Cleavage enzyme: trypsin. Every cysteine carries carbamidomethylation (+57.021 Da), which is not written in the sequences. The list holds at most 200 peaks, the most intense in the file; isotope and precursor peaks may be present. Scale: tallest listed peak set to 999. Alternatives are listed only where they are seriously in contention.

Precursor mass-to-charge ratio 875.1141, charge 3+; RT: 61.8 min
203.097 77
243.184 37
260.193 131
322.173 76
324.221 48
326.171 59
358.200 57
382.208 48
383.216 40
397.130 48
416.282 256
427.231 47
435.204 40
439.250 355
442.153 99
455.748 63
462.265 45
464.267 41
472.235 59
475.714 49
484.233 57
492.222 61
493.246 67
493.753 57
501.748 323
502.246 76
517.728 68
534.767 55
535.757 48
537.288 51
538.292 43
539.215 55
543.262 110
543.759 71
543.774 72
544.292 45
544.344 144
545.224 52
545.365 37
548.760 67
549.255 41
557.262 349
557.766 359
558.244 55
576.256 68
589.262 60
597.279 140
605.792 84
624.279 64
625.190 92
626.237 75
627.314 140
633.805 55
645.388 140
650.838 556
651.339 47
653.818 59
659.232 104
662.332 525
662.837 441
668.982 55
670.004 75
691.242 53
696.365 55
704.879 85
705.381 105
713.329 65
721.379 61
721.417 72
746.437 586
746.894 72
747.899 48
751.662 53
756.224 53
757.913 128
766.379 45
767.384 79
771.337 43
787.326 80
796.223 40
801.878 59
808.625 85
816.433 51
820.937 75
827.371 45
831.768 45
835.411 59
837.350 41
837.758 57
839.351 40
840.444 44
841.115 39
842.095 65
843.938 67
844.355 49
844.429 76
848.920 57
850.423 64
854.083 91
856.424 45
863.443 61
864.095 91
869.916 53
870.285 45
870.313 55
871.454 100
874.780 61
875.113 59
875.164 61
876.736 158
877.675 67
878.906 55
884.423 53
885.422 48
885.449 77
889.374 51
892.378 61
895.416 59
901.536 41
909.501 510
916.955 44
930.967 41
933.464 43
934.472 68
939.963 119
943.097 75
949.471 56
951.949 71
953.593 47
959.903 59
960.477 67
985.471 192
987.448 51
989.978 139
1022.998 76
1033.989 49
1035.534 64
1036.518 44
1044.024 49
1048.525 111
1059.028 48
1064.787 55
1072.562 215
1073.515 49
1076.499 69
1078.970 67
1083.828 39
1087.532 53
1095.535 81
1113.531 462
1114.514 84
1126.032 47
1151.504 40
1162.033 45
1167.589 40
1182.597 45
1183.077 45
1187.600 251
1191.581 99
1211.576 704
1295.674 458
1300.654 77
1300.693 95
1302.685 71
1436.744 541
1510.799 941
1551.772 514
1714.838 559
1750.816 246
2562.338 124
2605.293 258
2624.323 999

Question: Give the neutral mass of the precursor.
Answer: Evaluating 3 × (m/z − 1.00728) gives 2622.320 Da.

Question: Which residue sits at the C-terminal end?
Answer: Lysine, i.e. K.

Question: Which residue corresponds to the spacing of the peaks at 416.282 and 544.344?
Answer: With a residue mass of 128.059, glutamine (Q) matches the gap of 128.062.

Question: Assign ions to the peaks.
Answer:
260.193 y2 +LK
416.282 y4 +GV
544.344 y5 +Q
645.388 y6 +T
746.437 y7 +T
909.501 y8 +Y
1072.562 y9 +Y
1187.600 y10 +D
1300.693 y11 +I
650.838 y11 2+
1510.799 y13 +PL
934.472 y16 2+ +QTQ
766.379 y19 3+ +YHE
627.314 b5
884.423 b7 +EQ
985.471 b8 +T
493.246 b8 2+
1113.531 b9 +Q
557.262 b9 2+
605.792 b10 2+ +P
662.332 b11 2+ +L
1436.744 b12 +I
1551.772 b13 +D
1714.838 b14 +Y
989.978 b16 2+ +YT
746.894 y13-H2O 2+
1059.028 y18-NH3 2+
484.233 b8-H2O 2+
1095.535 b9-H2O
548.760 b9-NH3 2+
597.279 b10-NH3 2+
653.818 b11-NH3 2+
767.384 b13-H2O 2+
848.920 b14-H2O 2+
856.424 a7
875.113 parent 3+
439.250 int PLID
557.766 b9 2+ 13C
651.339 y11 2+ 13C
662.837 b11 2+ 13C
885.422 b7 13C

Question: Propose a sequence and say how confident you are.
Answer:
1. LNVYHEQTQPLIDYYTTQGVLK [confident]